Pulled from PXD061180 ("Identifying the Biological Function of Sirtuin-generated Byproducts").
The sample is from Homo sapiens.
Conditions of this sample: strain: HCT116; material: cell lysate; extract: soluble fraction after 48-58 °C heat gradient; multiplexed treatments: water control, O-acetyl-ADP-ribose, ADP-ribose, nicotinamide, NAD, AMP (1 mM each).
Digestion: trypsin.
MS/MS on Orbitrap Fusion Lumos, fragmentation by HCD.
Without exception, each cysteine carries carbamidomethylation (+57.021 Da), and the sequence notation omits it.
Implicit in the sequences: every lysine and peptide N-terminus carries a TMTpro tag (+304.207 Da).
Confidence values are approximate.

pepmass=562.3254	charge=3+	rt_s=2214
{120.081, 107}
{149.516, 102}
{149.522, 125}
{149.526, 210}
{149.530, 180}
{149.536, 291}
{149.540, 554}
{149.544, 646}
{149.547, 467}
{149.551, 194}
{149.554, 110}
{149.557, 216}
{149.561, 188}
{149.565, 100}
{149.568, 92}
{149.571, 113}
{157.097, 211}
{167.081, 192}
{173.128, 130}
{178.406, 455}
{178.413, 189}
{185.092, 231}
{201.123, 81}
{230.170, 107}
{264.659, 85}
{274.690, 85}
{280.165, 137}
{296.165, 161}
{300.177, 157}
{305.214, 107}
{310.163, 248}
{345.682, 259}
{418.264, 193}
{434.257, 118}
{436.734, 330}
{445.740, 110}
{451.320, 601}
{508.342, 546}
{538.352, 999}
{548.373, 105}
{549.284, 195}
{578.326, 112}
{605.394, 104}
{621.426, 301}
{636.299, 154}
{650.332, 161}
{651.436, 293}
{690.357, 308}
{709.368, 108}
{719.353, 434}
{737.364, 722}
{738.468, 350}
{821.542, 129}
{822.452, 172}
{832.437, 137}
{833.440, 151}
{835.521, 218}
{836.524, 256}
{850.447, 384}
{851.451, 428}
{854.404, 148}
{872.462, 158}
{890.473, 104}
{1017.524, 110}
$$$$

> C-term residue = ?
Lysine, i.e. K.

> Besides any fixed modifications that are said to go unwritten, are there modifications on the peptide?
None to report.

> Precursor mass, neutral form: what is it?
Result 1683.954 Da; calc: (m/z − 1.00728) × 3.

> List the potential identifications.
EDTSLPSLSK [very high]

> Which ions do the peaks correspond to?
451.320 y1 +K
538.352 y2 +S
651.436 y3 +L
738.468 y4 +S
835.521 y5 +P
418.264 y5²⁺
434.257 b1 +E
549.284 b2 +D
650.332 b3 +T
737.364 b4 +S
850.447 b5 +L
719.353 b4-H2O
832.437 b5-H2O
709.368 a4
822.452 a5
305.214 cleaved tag

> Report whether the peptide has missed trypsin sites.
No missed sites.